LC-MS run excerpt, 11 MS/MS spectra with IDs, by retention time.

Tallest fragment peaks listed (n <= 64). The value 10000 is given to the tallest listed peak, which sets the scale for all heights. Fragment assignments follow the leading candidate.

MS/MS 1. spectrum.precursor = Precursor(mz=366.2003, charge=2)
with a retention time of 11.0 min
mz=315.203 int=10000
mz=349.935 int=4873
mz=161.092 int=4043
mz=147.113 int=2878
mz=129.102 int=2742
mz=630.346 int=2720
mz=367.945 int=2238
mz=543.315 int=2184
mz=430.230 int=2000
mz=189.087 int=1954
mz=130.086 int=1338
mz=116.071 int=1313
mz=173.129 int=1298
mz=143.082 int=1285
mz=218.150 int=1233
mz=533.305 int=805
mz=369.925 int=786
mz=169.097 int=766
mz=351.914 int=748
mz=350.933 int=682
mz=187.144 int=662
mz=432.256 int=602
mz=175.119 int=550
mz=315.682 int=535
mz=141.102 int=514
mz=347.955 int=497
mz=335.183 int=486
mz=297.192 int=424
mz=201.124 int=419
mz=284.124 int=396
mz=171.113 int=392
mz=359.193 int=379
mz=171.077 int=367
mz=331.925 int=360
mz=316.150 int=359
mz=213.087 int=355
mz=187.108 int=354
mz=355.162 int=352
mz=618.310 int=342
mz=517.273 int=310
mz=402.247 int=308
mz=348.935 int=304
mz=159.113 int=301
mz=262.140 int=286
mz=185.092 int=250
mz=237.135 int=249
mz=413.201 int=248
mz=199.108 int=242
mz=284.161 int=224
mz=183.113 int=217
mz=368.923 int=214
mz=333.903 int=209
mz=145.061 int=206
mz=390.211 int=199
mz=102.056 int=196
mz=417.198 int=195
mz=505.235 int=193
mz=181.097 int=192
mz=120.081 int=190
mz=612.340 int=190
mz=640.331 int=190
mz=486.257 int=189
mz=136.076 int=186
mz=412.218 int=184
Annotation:
  315.203 y(3)
  161.092 a(2)
  147.113 y(1)
  129.102 y(1)-H2O
  630.346 y(6)
  543.315 y(5)
  430.230 y(4)
  189.087 b(2)
  130.086 y(1)-NH3
  218.150 y(2)
  169.097 internal PA
  141.102 internal PA-CO
  297.192 y(3)-H2O
  201.124 y(2)-NH3
  284.124 internal DPA
  171.077 b(2)-H2O
  316.150 internal SID
  213.087 internal DP
  185.092 internal DP-CO
  413.201 y(4)-NH3
  284.161 b(3)-H2O
  417.198 b(4)
  612.340 y(6)-H2O
  412.218 y(4)-H2O
ID: TSIDPAK
Confidence: secure
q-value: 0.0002

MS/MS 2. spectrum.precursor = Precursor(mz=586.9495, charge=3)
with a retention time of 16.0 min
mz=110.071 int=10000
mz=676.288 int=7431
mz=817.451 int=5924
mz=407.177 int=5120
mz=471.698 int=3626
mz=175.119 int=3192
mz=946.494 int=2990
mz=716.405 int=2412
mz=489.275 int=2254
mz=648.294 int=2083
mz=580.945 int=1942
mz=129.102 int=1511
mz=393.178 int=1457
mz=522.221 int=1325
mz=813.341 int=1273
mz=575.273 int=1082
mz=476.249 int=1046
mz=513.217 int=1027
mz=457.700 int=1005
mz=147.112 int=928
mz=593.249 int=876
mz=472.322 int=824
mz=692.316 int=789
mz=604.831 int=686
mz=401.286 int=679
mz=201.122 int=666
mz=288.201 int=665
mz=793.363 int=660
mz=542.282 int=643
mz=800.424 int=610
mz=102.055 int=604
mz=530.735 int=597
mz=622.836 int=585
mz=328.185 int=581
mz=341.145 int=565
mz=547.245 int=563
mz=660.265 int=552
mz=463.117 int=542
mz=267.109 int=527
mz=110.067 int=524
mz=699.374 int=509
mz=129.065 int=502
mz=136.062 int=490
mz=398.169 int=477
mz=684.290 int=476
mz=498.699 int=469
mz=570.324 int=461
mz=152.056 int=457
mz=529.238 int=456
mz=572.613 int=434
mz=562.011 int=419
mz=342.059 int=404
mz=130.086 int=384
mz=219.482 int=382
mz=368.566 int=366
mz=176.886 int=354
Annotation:
  110.071 imm H
  676.288 b(6)
  817.451 y(7)
  407.177 b(7) 2+
  471.698 b(8) 2+
  175.119 y(1)
  946.494 y(8)
  716.405 y(6)
  489.275 y(4)
  648.294 a(6)
  580.945 precursor-H2O 3+
  522.221 b(9) 2+
  813.341 b(7)
  513.217 b(9)-H2O 2+
  288.201 y(2)
  793.363 y(14)-NH3 2+
  542.282 y(9) 2+
  800.424 y(7)-NH3
  102.055 imm E
  547.245 b(5)
  267.109 internal EH
  699.374 y(6)-NH3
  398.169 b(7)-H2O 2+
  529.238 b(5)-H2O
ID: RESSSEHETQVSNIR
Confidence: secure
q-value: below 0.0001

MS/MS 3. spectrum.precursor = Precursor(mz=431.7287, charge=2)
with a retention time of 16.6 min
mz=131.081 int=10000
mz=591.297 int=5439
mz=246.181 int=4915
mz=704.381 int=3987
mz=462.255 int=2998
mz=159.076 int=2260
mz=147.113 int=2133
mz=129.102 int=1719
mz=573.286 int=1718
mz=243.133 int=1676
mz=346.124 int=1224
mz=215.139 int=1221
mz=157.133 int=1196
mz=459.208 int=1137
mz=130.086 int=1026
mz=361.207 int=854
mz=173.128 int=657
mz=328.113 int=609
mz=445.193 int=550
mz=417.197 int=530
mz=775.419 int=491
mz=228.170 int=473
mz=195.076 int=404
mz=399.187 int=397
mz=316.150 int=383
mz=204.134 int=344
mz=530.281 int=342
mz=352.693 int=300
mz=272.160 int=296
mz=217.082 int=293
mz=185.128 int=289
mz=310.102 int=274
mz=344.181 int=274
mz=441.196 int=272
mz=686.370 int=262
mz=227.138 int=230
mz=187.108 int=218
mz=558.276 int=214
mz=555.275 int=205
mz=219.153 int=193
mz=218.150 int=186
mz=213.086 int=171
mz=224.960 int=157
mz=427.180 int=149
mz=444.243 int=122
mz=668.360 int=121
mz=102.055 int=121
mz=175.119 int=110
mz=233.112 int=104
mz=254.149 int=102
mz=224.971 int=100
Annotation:
  131.081 a(2)
  591.297 y(5)
  246.181 y(2)
  704.381 y(6)
  462.255 y(4)
  159.076 b(2)
  147.113 y(1)
  129.102 y(1)-H2O
  573.286 y(5)-H2O
  243.133 internal IE
  346.124 internal ETD
  215.139 internal IE-CO
  157.133 internal AI-CO
  459.208 internal IETD
  130.086 y(1)-NH3
  361.207 y(3)
  328.113 internal ETD-H2O
  445.193 internal ETDV
  775.419 y(7)
  228.170 y(2)-H2O
  316.150 internal TDV
  352.693 y(6) 2+
  272.160 b(3)
  217.082 internal TD
  185.128 internal AI
  344.181 y(3)-NH3
  686.370 y(6)-H2O
  444.243 y(4)-H2O
  102.055 imm E
  254.149 b(3)-H2O
ID: SAIETDVK
Confidence: secure
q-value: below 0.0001

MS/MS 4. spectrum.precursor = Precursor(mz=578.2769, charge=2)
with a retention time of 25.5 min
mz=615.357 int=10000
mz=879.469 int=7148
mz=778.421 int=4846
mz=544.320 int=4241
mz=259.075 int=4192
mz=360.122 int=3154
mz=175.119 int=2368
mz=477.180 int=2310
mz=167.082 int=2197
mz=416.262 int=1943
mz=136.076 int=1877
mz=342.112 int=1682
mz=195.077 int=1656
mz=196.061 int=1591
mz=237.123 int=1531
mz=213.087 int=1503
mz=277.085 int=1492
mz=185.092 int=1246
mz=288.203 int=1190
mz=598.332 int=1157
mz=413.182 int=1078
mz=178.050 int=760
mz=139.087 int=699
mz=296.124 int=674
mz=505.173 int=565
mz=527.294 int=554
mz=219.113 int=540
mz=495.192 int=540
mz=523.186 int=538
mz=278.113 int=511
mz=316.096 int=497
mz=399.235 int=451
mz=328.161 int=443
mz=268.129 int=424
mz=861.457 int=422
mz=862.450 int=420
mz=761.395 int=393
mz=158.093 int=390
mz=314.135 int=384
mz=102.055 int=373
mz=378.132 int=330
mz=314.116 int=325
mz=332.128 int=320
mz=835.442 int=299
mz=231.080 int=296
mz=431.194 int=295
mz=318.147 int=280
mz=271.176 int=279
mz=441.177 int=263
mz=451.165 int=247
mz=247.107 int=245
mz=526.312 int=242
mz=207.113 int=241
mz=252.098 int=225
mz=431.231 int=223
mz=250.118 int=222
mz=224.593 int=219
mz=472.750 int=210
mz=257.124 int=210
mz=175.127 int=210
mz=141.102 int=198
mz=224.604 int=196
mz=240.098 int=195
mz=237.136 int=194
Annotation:
  615.357 y(5)
  879.469 y(7)
  778.421 y(6)
  544.320 y(4)
  259.075 b(2)-H2O
  360.122 b(3)-H2O
  175.119 y(1)
  416.262 y(3)
  136.076 imm Y
  213.087 b(2)-CH4SO
  277.085 b(2)
  288.203 y(2)
  598.332 y(5)-NH3
  527.294 y(4)-NH3
  523.186 b(4)-H2O
  399.235 y(3)-NH3
  328.161 internal AQQ
  861.457 y(7)-H2O
  862.450 y(7)-NH3
  761.395 y(6)-NH3
  158.093 y(1)-NH3
  314.135 b(3)-CH4SO
  102.055 a(1)
  378.132 b(3)
  271.176 y(2)-NH3
  526.312 y(4)-H2O
  431.231 y(7)-H2O 2+
  257.124 internal QQ
ID: EM(ox)TYAQQLR
Confidence: secure
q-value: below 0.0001

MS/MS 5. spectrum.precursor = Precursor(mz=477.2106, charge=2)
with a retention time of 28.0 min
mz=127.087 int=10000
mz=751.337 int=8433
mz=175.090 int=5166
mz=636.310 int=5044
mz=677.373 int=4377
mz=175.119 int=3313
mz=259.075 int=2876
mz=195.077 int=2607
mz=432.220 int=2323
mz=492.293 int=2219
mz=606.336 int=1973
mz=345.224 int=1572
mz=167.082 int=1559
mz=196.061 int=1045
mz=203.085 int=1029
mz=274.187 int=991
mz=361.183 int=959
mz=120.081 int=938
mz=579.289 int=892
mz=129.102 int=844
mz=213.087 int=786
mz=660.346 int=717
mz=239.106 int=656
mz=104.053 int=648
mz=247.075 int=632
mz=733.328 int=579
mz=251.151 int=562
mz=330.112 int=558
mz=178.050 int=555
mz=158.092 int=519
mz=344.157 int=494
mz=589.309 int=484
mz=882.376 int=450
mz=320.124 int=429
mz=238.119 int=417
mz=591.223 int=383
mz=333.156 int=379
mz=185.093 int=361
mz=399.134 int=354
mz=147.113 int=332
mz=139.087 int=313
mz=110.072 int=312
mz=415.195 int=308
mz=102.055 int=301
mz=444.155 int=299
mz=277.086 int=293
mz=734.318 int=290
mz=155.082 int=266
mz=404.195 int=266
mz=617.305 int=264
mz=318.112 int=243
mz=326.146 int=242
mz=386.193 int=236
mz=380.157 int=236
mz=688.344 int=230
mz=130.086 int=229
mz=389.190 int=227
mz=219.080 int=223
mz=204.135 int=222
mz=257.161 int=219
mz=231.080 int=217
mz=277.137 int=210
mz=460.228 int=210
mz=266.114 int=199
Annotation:
  751.337 y(7)
  175.090 a(2)
  636.310 y(6)
  175.119 y(1)
  432.220 y(4)
  203.085 b(2)
  361.183 y(3)
  120.081 imm F
  579.289 y(5)
  104.053 imm M
  247.075 internal MD
  733.328 y(7)-H2O
  158.092 y(1)-NH3
  344.157 y(3)-NH3
  882.376 y(8)
  320.124 internal DGF
  333.156 internal GFAG
  415.195 y(4)-NH3
  102.055 imm E
  734.318 y(7)-NH3
  318.112 b(3)
  219.080 internal MD-CO
ID: AMDGFAGER
Confidence: secure
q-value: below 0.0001
Further peaks fit a co-eluting peptide: EM(ox)ANFAVR, charge 2, m/z 477.23; its peaks: y(2) 274.187, b(2) 277.086, y(3) 345.224, y(4) 492.293, y(5) 606.336, y(6) 677.373

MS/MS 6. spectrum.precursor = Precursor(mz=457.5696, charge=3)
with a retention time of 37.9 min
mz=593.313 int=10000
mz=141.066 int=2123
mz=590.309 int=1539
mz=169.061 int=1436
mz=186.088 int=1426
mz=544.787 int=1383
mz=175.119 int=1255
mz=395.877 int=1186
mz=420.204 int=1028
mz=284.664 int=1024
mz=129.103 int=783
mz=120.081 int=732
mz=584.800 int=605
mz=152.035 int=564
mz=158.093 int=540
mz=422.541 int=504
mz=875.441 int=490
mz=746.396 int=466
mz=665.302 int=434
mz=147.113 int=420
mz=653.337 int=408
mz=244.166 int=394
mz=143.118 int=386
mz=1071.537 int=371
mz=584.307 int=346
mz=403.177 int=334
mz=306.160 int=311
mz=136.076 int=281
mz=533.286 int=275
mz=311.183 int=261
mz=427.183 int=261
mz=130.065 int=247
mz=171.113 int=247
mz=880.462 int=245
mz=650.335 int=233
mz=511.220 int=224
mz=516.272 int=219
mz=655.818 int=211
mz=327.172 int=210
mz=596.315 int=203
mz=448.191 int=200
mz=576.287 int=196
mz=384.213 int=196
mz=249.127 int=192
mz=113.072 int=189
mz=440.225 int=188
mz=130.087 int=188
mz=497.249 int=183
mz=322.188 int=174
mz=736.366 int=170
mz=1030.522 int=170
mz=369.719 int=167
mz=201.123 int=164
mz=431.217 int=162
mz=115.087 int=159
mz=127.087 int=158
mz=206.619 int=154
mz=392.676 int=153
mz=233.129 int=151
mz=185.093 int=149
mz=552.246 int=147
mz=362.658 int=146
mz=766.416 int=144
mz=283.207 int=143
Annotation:
  593.313 y(11) 2+
  590.309 y(5)
  169.061 b(2)-NH3
  186.088 b(2)
  544.787 y(10) 2+
  175.119 y(1)
  395.877 y(11) 3+
  420.204 y(3)
  584.800 y(11)-NH3 2+
  158.093 a(2)
  875.441 y(8)
  746.396 y(7)
  665.302 b(7)-NH3
  143.118 internal GL-CO
  1071.537 y(10)-NH3
  584.307 y(11)-H2O 2+
  403.177 y(3)-NH3
  306.160 y(2)
  533.286 y(4)
  311.183 internal PGR
  171.113 internal GL
  650.335 y(12) 2+
  516.272 y(9) 2+
  596.315 internal PGREGV
  440.225 internal PGRE
  497.249 internal PGREG
ID: ANPGREGVGLNMR
Confidence: secure
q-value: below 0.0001

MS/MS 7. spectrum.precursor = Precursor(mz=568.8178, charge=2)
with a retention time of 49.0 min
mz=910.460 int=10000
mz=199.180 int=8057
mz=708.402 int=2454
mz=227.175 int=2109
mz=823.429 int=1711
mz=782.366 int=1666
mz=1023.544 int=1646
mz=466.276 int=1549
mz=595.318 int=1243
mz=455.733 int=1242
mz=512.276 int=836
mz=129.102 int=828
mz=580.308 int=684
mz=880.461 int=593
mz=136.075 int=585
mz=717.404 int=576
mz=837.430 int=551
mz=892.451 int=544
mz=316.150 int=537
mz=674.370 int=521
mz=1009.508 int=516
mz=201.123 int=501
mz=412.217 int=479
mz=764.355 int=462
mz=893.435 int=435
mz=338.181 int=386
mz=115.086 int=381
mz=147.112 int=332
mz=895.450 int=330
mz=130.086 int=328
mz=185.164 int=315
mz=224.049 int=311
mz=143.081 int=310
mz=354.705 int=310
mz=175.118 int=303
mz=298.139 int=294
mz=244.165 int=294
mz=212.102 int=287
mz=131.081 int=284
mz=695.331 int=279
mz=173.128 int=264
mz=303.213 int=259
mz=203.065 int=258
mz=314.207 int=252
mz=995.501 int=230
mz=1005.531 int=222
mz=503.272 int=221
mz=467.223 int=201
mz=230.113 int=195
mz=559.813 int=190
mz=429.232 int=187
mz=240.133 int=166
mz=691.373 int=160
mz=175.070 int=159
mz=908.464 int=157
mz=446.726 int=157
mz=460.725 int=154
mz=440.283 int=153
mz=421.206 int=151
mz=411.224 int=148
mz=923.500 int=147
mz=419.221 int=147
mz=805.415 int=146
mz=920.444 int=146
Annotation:
  910.460 y(7)
  199.180 a(2)
  708.402 y(5)
  227.175 b(2)
  823.429 y(6)
  1023.544 y(8)
  466.276 y(3)
  595.318 y(4)
  455.733 y(7) 2+
  512.276 y(8) 2+
  129.102 y(1)-H2O
  136.075 imm Y
  892.451 y(7)-H2O
  316.150 internal LSD
  201.123 internal LS
  412.217 y(6) 2+
  893.435 y(7)-NH3
  147.112 y(1)
  130.086 y(1)-NH3
  354.705 y(5) 2+
  298.139 internal LSD-H2O
  173.128 internal LS-CO
  303.213 y(2)
  203.065 internal SD
  314.207 b(3)
  1005.531 y(8)-H2O
  503.272 y(8)-H2O 2+
  559.813 precursor-H2O 2+
  429.232 b(4)
  691.373 y(5)-NH3
  175.070 internal SD-CO
  446.726 y(7)-H2O 2+
  411.224 b(4)-H2O
  805.415 y(6)-H2O
ID: LLSDLEYRK
Confidence: secure
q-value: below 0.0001
Protein: UPF0603 protein At1g54780, chloroplastic (At1g54780, Q9ZVL6)

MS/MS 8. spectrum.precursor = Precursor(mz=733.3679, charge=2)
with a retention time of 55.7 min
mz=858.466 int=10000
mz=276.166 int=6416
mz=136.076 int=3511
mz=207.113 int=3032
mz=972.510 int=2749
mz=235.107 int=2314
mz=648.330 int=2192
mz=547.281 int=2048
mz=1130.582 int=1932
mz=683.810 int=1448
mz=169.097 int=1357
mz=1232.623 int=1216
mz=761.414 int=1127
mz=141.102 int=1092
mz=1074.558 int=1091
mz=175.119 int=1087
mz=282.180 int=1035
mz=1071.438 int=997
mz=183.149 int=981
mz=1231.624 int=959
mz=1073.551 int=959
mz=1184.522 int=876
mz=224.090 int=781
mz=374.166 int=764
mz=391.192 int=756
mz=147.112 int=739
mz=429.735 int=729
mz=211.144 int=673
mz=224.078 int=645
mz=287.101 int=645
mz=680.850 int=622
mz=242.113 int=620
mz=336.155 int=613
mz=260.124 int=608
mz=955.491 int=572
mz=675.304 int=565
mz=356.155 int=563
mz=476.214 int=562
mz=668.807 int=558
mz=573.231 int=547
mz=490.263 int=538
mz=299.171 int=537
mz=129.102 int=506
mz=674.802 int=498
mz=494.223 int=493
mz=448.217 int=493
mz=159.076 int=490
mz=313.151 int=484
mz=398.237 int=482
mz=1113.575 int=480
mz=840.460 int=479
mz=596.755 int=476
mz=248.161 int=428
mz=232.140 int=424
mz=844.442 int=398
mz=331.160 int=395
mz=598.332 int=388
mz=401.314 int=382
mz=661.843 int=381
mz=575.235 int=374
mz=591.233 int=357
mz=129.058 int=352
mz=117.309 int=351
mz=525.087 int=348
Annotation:
  858.466 y(8)
  276.166 y(2)
  136.076 imm Y
  207.113 a(2)
  972.510 y(9)
  235.107 b(2)
  648.330 y(6)
  547.281 y(5)
  1130.582 y(11)
  1232.623 y(12) 13C
  761.414 y(7)
  1074.558 y(10) 13C
  175.119 y(1)
  183.149 internal PL-CO
  1231.624 y(12)
  1073.551 y(10)
  374.166 y(3)-NH3
  391.192 y(3)
  429.735 y(8) 2+
  211.144 internal PL
  242.113 internal TGT-H2O
  336.155 b(3)
  260.124 internal TGT
  955.491 y(9)-NH3
  476.214 b(5)-H2O
  490.263 y(4)
  494.223 b(5)
  159.076 internal TG
  313.151 internal TNP
  840.460 y(8)-H2O
  331.160 internal ATGT
ID: YATGTNPLTGVDTR
Confidence: secure
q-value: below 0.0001

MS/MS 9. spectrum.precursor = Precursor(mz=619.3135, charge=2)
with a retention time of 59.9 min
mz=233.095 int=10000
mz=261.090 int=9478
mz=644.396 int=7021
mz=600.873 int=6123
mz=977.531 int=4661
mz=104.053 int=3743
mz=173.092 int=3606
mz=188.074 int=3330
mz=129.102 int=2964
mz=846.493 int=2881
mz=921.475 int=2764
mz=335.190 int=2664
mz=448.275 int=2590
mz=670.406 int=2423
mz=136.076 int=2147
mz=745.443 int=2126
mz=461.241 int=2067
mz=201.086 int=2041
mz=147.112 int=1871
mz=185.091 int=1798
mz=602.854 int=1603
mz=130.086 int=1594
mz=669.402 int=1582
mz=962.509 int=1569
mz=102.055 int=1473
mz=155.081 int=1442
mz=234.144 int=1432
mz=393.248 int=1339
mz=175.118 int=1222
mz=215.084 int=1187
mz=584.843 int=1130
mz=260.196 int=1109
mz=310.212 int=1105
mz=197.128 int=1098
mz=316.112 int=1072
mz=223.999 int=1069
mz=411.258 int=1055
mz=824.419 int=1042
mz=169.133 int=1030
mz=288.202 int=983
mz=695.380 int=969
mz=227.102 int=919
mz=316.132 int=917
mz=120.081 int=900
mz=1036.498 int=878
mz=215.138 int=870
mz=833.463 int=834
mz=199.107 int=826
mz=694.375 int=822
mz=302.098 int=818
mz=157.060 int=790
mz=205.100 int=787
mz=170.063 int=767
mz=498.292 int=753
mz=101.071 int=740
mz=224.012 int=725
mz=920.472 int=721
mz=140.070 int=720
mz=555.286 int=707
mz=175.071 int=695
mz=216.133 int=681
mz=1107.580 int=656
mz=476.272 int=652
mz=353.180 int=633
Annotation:
  233.095 a(2)
  261.090 b(2)
  644.396 y(6)
  977.531 y(9)
  104.053 imm M
  129.102 y(1)-H2O
  846.493 y(8)
  335.190 y(3)
  448.275 y(4)
  745.443 y(7)
  147.112 y(1)
  130.086 y(1)-NH3
  102.055 imm E
  234.144 y(2)
  310.212 internal PVI
  197.128 internal PV
  411.258 internal TPVI
  169.133 internal PV-CO
  215.138 internal IT
  199.107 internal TP
  498.292 internal PVITS
  216.133 y(2)-H2O
ID: MEMTTPVITSK
Confidence: secure
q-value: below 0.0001

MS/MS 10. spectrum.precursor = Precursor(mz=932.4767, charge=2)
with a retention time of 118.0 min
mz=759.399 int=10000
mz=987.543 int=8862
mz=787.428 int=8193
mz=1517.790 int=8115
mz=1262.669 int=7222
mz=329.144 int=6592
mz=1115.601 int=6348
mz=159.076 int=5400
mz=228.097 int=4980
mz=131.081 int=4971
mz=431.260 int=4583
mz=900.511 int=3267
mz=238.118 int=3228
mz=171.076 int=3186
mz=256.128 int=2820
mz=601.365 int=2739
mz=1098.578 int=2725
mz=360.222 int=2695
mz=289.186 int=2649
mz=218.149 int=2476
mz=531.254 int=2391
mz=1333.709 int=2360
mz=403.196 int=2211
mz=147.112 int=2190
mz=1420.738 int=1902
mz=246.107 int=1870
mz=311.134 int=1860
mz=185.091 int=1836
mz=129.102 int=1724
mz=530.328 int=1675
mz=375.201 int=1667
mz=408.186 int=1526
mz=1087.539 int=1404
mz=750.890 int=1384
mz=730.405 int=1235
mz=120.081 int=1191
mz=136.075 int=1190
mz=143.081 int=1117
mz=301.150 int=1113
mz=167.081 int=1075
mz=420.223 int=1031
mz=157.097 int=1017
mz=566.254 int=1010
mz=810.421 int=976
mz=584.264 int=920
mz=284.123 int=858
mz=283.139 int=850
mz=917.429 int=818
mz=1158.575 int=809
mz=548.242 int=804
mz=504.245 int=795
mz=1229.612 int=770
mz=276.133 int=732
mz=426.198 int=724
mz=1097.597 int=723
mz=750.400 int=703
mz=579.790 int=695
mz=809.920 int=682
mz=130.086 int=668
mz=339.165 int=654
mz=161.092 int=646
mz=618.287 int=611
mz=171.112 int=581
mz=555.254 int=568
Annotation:
  759.399 y(16) 2+
  987.543 y(11)
  787.428 y(9)
  1517.790 y(16)
  1262.669 y(13)
  329.144 b(4)-H2O
  1115.601 y(12)
  159.076 b(2)
  228.097 b(3)-H2O
  131.081 a(2)
  431.260 y(5)
  900.511 y(10)
  238.118 internal PSA-H2O
  256.128 internal PSA
  601.365 y(7)
  1098.578 y(12)-NH3
  360.222 y(4)
  289.186 y(3)
  218.149 y(2)
  531.254 internal PSAFQ
  1333.709 y(14)
  403.196 internal PSAF
  147.112 y(1)
  1420.738 y(15)
  246.107 b(3)
  185.091 internal PS
  129.102 y(1)-H2O
  530.328 y(6)
  750.890 y(16)-NH3 2+
  730.405 y(8)
  120.081 imm F
  143.081 internal AA
  167.081 internal PS-H2O
  157.097 internal PS-CO
  810.421 y(17) 2+ 13C
  584.264 b(7)-H2O
  276.133 internal FQ
  426.198 b(5)-H2O
  1097.597 y(12)-H2O
  750.400 y(16)-H2O 2+
  809.920 y(17) 2+
  130.086 y(1)-NH3
  618.287 internal PSAFQS
  171.112 internal LG
ID: SASTPSAFQSLGEAVAAAAK
Confidence: secure
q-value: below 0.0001

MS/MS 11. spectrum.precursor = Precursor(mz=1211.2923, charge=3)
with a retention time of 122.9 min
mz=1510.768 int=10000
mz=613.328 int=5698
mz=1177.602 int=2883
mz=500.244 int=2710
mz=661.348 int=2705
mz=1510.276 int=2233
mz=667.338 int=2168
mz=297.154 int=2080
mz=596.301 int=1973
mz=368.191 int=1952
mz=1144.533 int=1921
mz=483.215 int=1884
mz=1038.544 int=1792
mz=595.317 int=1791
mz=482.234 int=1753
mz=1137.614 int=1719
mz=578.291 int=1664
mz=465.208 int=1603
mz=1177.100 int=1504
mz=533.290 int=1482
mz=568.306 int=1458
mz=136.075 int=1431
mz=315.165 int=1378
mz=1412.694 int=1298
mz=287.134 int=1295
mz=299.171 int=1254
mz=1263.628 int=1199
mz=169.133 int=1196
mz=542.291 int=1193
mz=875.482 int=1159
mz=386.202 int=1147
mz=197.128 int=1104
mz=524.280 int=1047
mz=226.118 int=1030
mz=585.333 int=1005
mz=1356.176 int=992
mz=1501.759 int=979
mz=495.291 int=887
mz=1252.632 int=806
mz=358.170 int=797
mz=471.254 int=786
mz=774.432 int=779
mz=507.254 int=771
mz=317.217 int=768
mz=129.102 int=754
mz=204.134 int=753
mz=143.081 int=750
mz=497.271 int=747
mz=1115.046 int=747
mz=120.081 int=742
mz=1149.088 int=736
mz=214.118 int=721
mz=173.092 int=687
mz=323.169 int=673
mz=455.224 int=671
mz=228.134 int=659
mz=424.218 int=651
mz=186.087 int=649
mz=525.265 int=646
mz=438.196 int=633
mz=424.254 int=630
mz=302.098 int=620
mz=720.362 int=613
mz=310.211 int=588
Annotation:
  613.328 b(7)
  1177.602 y(22) 2+ 13C
  500.244 b(6)
  661.348 y(6)
  1510.276 y(29) 2+
  297.154 b(4)-H2O
  596.301 b(7)-NH3
  368.191 b(5)-H2O
  483.215 b(6)-NH3
  1038.544 y(9)
  595.317 b(7)-H2O
  482.234 b(6)-H2O
  1137.614 y(10)
  465.208 internal EHPT
  1177.100 y(22) 2+
  533.290 y(5)
  136.075 imm Y
  315.165 b(4)
  287.134 internal TAN
  299.171 internal ANI
  169.133 internal PV-CO
  875.482 y(8)
  386.202 b(5)
  197.128 internal PV
  585.333 a(7)
  1501.759 y(29)-NH3 2+
  495.291 internal PVINA
  1252.632 y(11)
  358.170 internal ATAN
  774.432 y(7)
  317.217 y(3)
  129.102 y(1)-H2O
  204.134 y(2)
  143.081 b(2)
  214.118 b(3)
  173.092 internal AT
  228.134 internal NI
  186.087 internal AN
  424.254 internal NIPV
  310.211 internal IPV
ID: AAATANIPVINAGDGPGEHPTQALLDVYTIQSEIGK
Confidence: probable
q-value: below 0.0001

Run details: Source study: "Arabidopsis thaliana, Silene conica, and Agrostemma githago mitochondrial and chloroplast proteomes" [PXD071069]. The study asks how loss of mitochondrial tRNA and ribosomal protein genes has reshaped the mitochondrial translation machinery, by comparing proteomes of purified mitochondria, purified chloroplasts and total leaf tissue across flowering plants with different mitochondrial gene content. Two biological replicates were taken per species and sample type. This subset holds the Arabidopsis thaliana purified chloroplast replicates. The digesting enzyme was trypsin. Peptides were fragmented with HCD and the spectra were recorded on Q Exactive HF.